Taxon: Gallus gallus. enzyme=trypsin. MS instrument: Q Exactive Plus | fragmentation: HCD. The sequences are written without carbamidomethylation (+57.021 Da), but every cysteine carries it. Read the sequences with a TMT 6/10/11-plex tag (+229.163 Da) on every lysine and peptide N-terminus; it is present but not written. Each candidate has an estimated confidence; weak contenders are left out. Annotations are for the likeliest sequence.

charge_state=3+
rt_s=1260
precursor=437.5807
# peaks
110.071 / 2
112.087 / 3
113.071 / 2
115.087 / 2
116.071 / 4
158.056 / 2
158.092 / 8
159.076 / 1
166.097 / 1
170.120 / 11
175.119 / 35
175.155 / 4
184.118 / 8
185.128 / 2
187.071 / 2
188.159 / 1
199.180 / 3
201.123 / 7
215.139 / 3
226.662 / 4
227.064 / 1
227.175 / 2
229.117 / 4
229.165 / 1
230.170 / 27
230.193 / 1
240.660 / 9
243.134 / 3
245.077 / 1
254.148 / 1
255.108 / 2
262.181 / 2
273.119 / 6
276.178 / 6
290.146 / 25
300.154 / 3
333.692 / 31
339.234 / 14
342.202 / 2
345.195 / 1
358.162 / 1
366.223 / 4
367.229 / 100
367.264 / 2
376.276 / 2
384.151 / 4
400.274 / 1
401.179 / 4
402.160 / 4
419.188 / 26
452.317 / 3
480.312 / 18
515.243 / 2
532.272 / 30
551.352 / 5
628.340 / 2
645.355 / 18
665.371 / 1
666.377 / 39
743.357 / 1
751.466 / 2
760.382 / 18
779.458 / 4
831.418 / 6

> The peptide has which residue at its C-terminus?
Arginine, i.e. R.

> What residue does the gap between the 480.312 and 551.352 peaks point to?
For a gap of 71.040, the match is alanine (A), with residue mass 71.037.

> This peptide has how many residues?
9 residues long.

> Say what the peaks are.
y1	175.119
y2	290.146
y3	419.188
y4	532.272
y5	645.355
y6	760.382
y7	831.418
b1	367.229
b1++	184.118
b2	480.312
b2++	240.660
b3	551.352
b3++	276.178
b4	666.377
b4++	333.692
b5	779.458
y1-NH3	158.092
y2-NH3	273.119
y3-H2O	401.179
y3-NH3	402.160
y4-NH3	515.243
y6-NH3	743.357
a1	339.234
a2	452.317
a5	751.466
int AD-CO	159.076
int LA	185.128
int AD	187.071
int LL-CO	199.180
int DL-CO	201.123
int LE-CO	215.139
int ED-H2O	227.064
int LL	227.175
int DL	229.117
int LE	243.134
int ED	245.077
int LAD	300.154
int DLL	342.202
int LED	358.162
H immonium	110.071
R-NH3 immonium	112.087
whole tag	230.170

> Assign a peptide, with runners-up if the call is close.
HLADLLEDR (almost certain)

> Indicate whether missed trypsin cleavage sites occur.
None were missed.

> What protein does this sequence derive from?
Chromosome-associated kinesin KIF4 (KIF4, Q90640), residues 769 to 777; number of other genes with the same peptide: 1.